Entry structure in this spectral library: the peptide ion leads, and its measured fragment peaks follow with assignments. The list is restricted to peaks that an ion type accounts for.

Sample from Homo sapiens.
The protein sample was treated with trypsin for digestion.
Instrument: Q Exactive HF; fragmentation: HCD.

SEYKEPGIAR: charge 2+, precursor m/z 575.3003
933.516 21 = y8, 770.452 30 = y7, 642.358 50 = y6, 637.280 16 = b5, 619.269 5 = b5-H2O, 513.315 100 = y5, 467.262 23 = y8++, 421.208 11 = internal-EYK, 385.729 6 = y7++, 380.143 6 = b3,
217.082 29 = b2, 199.072 6 = b2-H2O, 189.087 20 = a2, 175.119 38 = y1, 158.092 6 = y1-NH3, 136.076 51 = imm(Y), 102.055 20 = imm(E), 86.097 57 = imm(L/I), 84.081 53 = imm(K-NH3), 84.045 19 = imm(E-H2O)
Probability correct: 0.99